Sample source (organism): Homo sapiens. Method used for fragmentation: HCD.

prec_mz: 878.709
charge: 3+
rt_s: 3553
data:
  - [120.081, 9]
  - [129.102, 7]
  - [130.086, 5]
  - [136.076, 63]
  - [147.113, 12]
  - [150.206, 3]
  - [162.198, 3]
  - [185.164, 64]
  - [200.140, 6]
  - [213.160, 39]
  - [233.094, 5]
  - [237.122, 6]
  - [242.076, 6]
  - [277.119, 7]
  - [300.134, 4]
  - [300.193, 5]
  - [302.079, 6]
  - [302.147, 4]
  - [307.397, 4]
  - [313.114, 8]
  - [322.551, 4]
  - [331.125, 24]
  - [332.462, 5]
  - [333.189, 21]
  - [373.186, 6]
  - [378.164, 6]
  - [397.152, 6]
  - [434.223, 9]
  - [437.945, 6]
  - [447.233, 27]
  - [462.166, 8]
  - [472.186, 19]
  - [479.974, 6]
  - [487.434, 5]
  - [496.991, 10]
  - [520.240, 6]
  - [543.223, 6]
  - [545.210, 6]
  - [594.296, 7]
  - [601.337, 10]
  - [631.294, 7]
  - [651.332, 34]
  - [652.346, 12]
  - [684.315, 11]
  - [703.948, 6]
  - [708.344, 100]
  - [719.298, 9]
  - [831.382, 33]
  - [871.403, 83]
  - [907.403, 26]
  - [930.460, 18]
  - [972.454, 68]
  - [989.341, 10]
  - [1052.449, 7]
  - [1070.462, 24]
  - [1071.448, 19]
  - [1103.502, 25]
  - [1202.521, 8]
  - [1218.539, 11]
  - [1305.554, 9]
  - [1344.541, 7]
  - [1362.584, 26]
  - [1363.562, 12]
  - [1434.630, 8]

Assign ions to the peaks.
F immonium: 120.08
y1-H2O: 129.10
y1-NH3: 130.09
Y immonium: 136.08
y1: 147.11
a2: 185.16
b2: 213.16
int. MT: 233.09
int. FE: 277.12
b3: 300.19
int. AGSD: 331.13
y2: 333.19
int. TFE: 378.16
y3: 447.23
y4: 594.30
b6: 631.29
y5: 651.33
y6: 708.34
y7: 871.40
b8: 907.40
y8: 972.45
b9-H2O: 1052.45
b9: 1070.46
y9: 1103.50
y10: 1218.54
y11: 1305.55
y12: 1362.58

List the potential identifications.
VISDDTFEYMAGSDMTYGGFNWK (99%)